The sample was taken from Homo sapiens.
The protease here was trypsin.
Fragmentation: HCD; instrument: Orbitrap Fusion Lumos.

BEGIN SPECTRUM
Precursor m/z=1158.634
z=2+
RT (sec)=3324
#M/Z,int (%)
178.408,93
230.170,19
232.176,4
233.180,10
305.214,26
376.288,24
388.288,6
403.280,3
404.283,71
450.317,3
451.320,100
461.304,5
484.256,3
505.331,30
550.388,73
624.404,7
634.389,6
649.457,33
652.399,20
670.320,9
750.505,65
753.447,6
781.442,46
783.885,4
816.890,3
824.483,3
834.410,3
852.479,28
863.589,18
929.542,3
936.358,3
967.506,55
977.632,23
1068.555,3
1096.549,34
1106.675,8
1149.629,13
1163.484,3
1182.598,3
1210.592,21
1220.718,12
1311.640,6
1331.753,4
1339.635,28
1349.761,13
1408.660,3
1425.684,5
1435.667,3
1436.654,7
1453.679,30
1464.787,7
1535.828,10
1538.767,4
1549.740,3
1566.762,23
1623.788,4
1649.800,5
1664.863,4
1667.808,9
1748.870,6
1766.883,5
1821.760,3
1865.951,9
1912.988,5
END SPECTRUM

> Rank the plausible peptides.
[TMTpro]-VTFEADENENITVVK[TMTpro]
Confidence in the match: 0.99

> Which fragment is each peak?
305.21 intact tag
376.29 a1
404.28 b1
451.32 y1
505.33 b2
550.39 y2
624.40 a3
634.39 b3-H2O
649.46 y3
652.40 b3
750.51 y4
753.45 a4
781.44 b4
824.48 a5
852.48 b5
863.59 y5
967.51 b6
977.63 y6
1068.56 a7
1096.55 b7
1106.68 y7
1149.63 prec-H2O 2+
1182.60 a8
1210.59 b8
1220.72 y8
1311.64 a9
1331.75 y9-H2O
1339.64 b9
1349.76 y9
1425.68 a10
1435.67 b10-H2O
1436.65 b10-NH3
1453.68 b10
1464.79 y10
1535.83 y11
1538.77 a11
1549.74 b11-NH3
1566.76 b11
1649.80 b12-H2O
1664.86 y12
1667.81 b12
1748.87 b13-H2O
1766.88 b13
1865.95 b14
1912.99 y14

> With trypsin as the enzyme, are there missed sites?
Missed sites: 0.

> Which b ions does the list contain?
b1, b2, b3, b4, b5, b6, b7, b8, b9, b10, b11, b12, b13 and b14.